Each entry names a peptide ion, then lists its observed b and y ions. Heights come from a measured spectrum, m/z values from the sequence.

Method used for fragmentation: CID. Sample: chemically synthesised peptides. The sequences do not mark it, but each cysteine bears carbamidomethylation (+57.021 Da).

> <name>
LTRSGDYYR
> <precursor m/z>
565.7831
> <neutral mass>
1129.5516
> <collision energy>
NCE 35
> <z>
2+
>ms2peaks
x 956.447, intensity 12, id b8
x 793.384, intensity 10, id b7
x 760.326, intensity 17, id y6
x 673.294, intensity 5, id y5
x 630.321, intensity 92, id b6
x 616.273, intensity 1, id y4
x 515.294, intensity 1, id b5
x 509.241, intensity 3, id y8^2
x 501.246, intensity 100, id y3
x 458.272, intensity 4, id b4
x 371.240, intensity 5, id b3
x 338.182, intensity 2, id y2
x 215.139, intensity 1, id b2
x 175.119, intensity 6, id y1

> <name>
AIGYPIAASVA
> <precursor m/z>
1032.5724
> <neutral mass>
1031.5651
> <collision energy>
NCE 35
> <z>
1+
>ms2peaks
x 943.525, intensity 100, id b10
x 848.451, intensity 13, id y9
x 844.456, intensity 29, id b9
x 791.430, intensity 5, id y8
x 757.424, intensity 33, id b8
x 686.387, intensity 22, id b7
x 628.366, intensity 29, id y7
x 615.350, intensity 14, id b6
x 502.266, intensity 6, id b5

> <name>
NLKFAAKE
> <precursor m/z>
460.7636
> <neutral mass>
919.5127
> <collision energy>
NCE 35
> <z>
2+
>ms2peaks
x 806.477, intensity 4, id y7
x 773.467, intensity 26, id b7
x 693.393, intensity 99, id y6
x 645.372, intensity 73, id b6
x 574.335, intensity 17, id b5
x 565.298, intensity 100, id y5
x 503.298, intensity 12, id b4
x 418.230, intensity 52, id y4
x 403.742, intensity 66, id y7^2
x 387.237, intensity 24, id b7^2
x 356.229, intensity 8, id b3
x 347.193, intensity 33, id y3
x 323.190, intensity 1, id b6^2
x 276.155, intensity 25, id y2
x 252.152, intensity 11, id b4^2
x 228.134, intensity 26, id b2
x 209.618, intensity 16, id y4^2
x 148.060, intensity 16, id y1

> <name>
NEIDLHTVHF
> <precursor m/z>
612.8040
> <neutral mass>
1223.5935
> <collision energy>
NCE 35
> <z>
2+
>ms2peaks
x 1059.522, intensity 4, id b9
x 981.515, intensity 24, id y8
x 922.463, intensity 16, id b8
x 868.431, intensity 38, id y7
x 823.394, intensity 3, id b7
x 753.404, intensity 14, id y6
x 722.347, intensity 11, id b6
x 640.320, intensity 20, id y5
x 585.288, intensity 10, id b5
x 555.783, intensity 7, id y9^2
x 530.265, intensity 100, id b9^2
x 503.261, intensity 18, id y4
x 491.261, intensity 30, id y8^2
x 472.204, intensity 15, id b4
x 461.735, intensity 2, id b8^2
x 434.719, intensity 3, id y7^2
x 412.201, intensity 5, id b7^2
x 402.214, intensity 4, id y3
x 377.206, intensity 4, id y6^2
x 357.177, intensity 15, id b3
x 320.664, intensity 2, id y5^2
x 303.145, intensity 15, id y2
x 244.093, intensity 18, id b2

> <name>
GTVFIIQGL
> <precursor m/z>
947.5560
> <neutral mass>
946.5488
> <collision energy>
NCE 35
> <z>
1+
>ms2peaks
x 816.461, intensity 60, id b8
x 789.487, intensity 5, id y7
x 759.440, intensity 77, id b7
x 690.419, intensity 21, id y6
x 631.381, intensity 100, id b6
x 543.350, intensity 14, id y5
x 518.297, intensity 57, id b5
x 430.266, intensity 12, id y4
x 405.213, intensity 5, id b4
x 317.182, intensity 3, id y3

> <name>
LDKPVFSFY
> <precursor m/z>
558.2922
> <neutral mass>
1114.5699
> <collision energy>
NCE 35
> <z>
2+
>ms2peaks
x 1002.493, intensity 11, id y8
x 934.503, intensity 100, id b8
x 887.466, intensity 40, id y7
x 787.435, intensity 60, id b7
x 759.371, intensity 52, id y6
x 700.403, intensity 52, id b6
x 563.250, intensity 2, id y4
x 553.334, intensity 2, id b5
x 467.755, intensity 36, id b8^2
x 454.266, intensity 31, id b4
x 444.237, intensity 9, id y7^2
x 416.182, intensity 19, id y3
x 394.221, intensity 1, id b7^2
x 357.213, intensity 10, id b3
x 329.150, intensity 60, id y2
x 229.118, intensity 11, id b2
x 182.081, intensity 32, id y1

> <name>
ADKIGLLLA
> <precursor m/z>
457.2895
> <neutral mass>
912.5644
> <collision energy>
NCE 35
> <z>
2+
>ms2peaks
x 842.535, intensity 3, id y8
x 824.524, intensity 7, id b8
x 727.508, intensity 7, id y7
x 711.440, intensity 15, id b7
x 599.413, intensity 9, id y6
x 598.356, intensity 11, id b6
x 486.329, intensity 2, id y5
x 429.307, intensity 9, id y4
x 428.250, intensity 11, id b4
x 421.771, intensity 3, id y8^2
x 412.766, intensity 100, id b8^2
x 364.257, intensity 2, id y7^2
x 356.224, intensity 3, id b7^2
x 316.223, intensity 8, id y3
x 315.166, intensity 12, id b3
x 243.140, intensity 1, id b5^2
x 203.139, intensity 4, id y2
x 187.071, intensity 6, id b2

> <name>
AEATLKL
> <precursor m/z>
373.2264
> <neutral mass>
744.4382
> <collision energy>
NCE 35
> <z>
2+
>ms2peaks
x 674.408, intensity 2, id y6
x 614.351, intensity 23, id b6
x 545.366, intensity 100, id y5
x 486.256, intensity 13, id b5
x 474.329, intensity 17, id y4
x 337.708, intensity 3, id y6^2
x 307.679, intensity 10, id b6^2
x 273.186, intensity 1, id y5^2
x 272.124, intensity 9, id b3
x 260.197, intensity 6, id y2
x 201.087, intensity 53, id b2
x 132.102, intensity 14, id y1

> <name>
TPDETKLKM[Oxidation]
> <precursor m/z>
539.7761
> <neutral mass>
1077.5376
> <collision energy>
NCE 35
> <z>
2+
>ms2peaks
x 977.497, intensity 2, id y8
x 913.499, intensity 29, id b8
x 880.444, intensity 23, id y7
x 785.404, intensity 17, id b7
x 765.417, intensity 18, id y6
x 672.320, intensity 8, id b6
x 636.375, intensity 24, id y5
x 544.225, intensity 1, id b5
x 489.252, intensity 100, id y8^2
x 457.253, intensity 33, id b8^2
x 443.177, intensity 13, id b4
x 440.726, intensity 57, id y7^2
x 407.232, intensity 19, id y3
x 383.212, intensity 3, id y6^2
x 318.691, intensity 2, id y5^2
x 314.135, intensity 9, id b3
x 294.148, intensity 10, id y2
x 199.108, intensity 8, id b2
x 166.053, intensity 12, id y1

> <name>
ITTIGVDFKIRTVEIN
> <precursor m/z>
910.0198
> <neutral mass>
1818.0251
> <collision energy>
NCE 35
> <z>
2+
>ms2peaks
x 1604.901, intensity 2, id y14
x 1573.895, intensity 3, id b14
x 1503.853, intensity 3, id y13
x 1444.852, intensity 9, id b13
x 1390.769, intensity 27, id y12
x 1345.784, intensity 4, id b12
x 1333.747, intensity 10, id y11
x 1244.736, intensity 10, id b11
x 1234.679, intensity 34, id y10
x 1119.652, intensity 42, id y9
x 1088.635, intensity 21, id b10
x 975.551, intensity 7, id b9
x 972.584, intensity 20, id y8
x 853.478, intensity 19, id y15^2
x 847.456, intensity 7, id b8
x 844.489, intensity 69, id y7
x 843.993, intensity 100, id b15^2
x 802.954, intensity 25, id y14^2
x 787.451, intensity 67, id b14^2
x 752.430, intensity 14, id y13^2
x 731.405, intensity 34, id y6
x 722.930, intensity 15, id b13^2
x 700.388, intensity 21, id b7
x 695.888, intensity 7, id y12^2
x 673.396, intensity 7, id b12^2
x 667.377, intensity 6, id y11^2
x 622.872, intensity 5, id b11^2
x 617.843, intensity 3, id y10^2
x 585.361, intensity 7, id b6
x 575.304, intensity 5, id y5
x 560.330, intensity 4, id y9^2
x 544.821, intensity 3, id b10^2
x 488.279, intensity 1, id b9^2
x 486.795, intensity 2, id y8^2
x 486.292, intensity 9, id b5
x 474.256, intensity 1, id y4
x 429.271, intensity 3, id b4
x 375.187, intensity 2, id y3
x 316.187, intensity 2, id b3

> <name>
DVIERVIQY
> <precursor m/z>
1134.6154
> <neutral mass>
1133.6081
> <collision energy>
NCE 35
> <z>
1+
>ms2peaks
x 1019.588, intensity 100, id y8
x 953.541, intensity 22, id b8
x 920.520, intensity 3, id y7
x 825.483, intensity 6, id b7
x 807.436, intensity 2, id y6
x 712.399, intensity 4, id b6
x 678.393, intensity 24, id y5
x 613.330, intensity 10, id b5
x 457.229, intensity 2, id b4

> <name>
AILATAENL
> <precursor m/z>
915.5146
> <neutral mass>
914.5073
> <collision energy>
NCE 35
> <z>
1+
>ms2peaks
x 844.477, intensity 2, id y8
x 784.420, intensity 100, id b8
x 731.393, intensity 38, id y7
x 670.377, intensity 65, id b7
x 618.309, intensity 23, id y6
x 547.272, intensity 23, id y5
x 541.334, intensity 38, id b6
x 470.297, intensity 15, id b5
x 446.225, intensity 3, id y4
x 375.187, intensity 2, id y3
x 369.250, intensity 3, id b4